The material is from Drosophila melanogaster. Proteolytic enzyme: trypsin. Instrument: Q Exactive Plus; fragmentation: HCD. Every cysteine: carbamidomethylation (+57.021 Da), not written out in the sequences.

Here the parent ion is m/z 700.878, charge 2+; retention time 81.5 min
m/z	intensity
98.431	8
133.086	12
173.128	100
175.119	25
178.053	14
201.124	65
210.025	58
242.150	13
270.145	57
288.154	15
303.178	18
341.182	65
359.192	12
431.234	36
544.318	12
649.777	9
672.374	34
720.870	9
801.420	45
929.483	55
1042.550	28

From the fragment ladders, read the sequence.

Precursor m/z = 700.878, charge = 2+, neutral mass = 1399.741 Da.

y series, C-terminal end first, starting from the mass of water plus a proton (19.018):
y1 175.119: +156.101 = R
y2 303.178: +128.059 = Q
y3 431.234: +128.056 = Q
y4 544.318: +113.084 = L/I
y5 672.374: +128.056 = Q
y6 801.420: +129.046 = E
y7 929.483: +128.063 = Q
y8 1042.550: +113.067 = L/I
Interval from the last y ion to the full peptide (MH+): 358.20 = residues not identified by this step

b-ion series, N-terminus onward, starting at 1.007 (a proton):
b2 201.124: +200.117 = possibly L/I + S, or T + V (order not shown)
b3 288.154: +87.030 = S
b4 359.192: +71.038 = A

The steps fix (200.117 Da)SALQEQLQQR, where a mass stands for residues that they leave open. Any L could be I.

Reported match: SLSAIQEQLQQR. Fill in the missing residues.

- SL: calculated 200.116, observed 200.117
Total: 1399.742 Da calculated, 1399.741 Da from the precursor.

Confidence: very strong
Interpreted peaks: 175.119 (y1+), 303.178 (y2+), 431.234 (y3+), 544.318 (y4+), 672.374 (y5+), 801.420 (y6+), 929.483 (y7+), 1042.550 (y8+), 201.124 (b2+), 288.154 (b3+), 359.192 (b4+), 270.145 (b3-H2O+), 341.182 (b4-H2O+), 173.128 (a2+), 242.150 (IQ internal)